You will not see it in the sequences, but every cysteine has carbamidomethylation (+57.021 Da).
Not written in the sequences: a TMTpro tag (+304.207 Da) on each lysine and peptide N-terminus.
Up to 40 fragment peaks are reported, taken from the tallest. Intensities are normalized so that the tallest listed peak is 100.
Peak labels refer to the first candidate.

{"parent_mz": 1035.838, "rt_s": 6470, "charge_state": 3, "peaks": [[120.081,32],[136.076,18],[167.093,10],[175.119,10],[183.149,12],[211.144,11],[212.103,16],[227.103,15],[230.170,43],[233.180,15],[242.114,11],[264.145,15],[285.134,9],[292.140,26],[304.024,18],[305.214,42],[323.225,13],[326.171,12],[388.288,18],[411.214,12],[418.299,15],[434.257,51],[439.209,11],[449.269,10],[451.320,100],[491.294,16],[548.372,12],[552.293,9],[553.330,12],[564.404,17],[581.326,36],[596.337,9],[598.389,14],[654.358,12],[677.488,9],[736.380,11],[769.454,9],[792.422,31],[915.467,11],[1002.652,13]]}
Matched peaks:
y_1 451.320
y_2 598.389
y_4 769.454
b_1 434.257
b_2 581.326
b_4 792.422
a_2 553.330
int PGH 292.140
int PGHF 439.209
int PGHFL 552.293
immonium F 120.081
whole tag 305.214
Interpretation: EFPNPEM(+15.99)FDPGHFLDENGNFK
Estimated confidence: probable
Calculated mass: 3104.4835 Da | Share of listed intensity explained: 49% | Backbone bonds with an ion: 6 of 20 | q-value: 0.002 | Neutral mass: 3104.492 Da | Order not fixed by the main ion series: P3-N4, P5-N17, G18-N19

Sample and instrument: The sample is from Rattus norvegicus. The sample: strain: Wistar (RjHan:WI), male; material: liver; fraction: 2. Proteolysis was carried out with trypsin. Instrument: Q Exactive HF; fragmentation: HCD.